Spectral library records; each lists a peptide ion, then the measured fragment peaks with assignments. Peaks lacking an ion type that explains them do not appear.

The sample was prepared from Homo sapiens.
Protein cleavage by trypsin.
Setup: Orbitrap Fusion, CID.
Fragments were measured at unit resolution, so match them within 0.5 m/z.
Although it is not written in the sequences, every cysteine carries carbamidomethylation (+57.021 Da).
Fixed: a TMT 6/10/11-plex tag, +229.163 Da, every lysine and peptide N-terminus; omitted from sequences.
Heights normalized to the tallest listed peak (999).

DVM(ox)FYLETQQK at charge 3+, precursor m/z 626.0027
BEGIN PEAKS
m/z 359.12 I 106 "y1-NH3"
m/z 367.36 I 155 "y4 2+"
m/z 376.28 I 999 "y1"
m/z 377.26 I 162 "y1 M+1"
m/z 451.54 I 363 "b5 2+"
m/z 504.30 I 926 "y2"
m/z 505.40 I 333 "y2 M+1"
m/z 508.09 I 530 "b6 2+"
m/z 569.81 I 92 "y7 2+"
m/z 572.61 I 835 "b7 2+"
m/z 591.19 I 263 "b3"
m/z 620.17 I 99 "parent-H2O 3+"
m/z 632.33 I 90 "y3"
m/z 677.92 I 272 "b9-H2O 2+"
m/z 716.19 I 103 "y4-NH3"
m/z 733.35 I 177 "y4"
m/z 738.31 I 199 "b4"
m/z 739.37 I 109 "b4 M+1"
m/z 751.12 I 847 "b10 2+"
m/z 862.21 I 96 "y5"
m/z 901.23 I 350 "b5"
m/z 902.26 I 205 "b5 M+1"
m/z 1143.24 I 226 "b7"
END PEAKS
P(correct): 99%

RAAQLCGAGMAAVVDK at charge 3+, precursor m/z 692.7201
BEGIN PEAKS
m/z 645.34 I 280 "y11-H2O 2+"
m/z 649.95 I 124 "b11-H2O 2+"
m/z 760.51 I 617 "y5"
m/z 769.38 I 62 "b5"
m/z 793.92 I 999 "b14 2+"
m/z 831.43 I 401 "y6"
m/z 851.44 I 888 "b15 2+"
m/z 1387.61 I 62 "b12"
m/z 1388.62 I 55 "b12 M+1"
END PEAKS
P(correct): 95%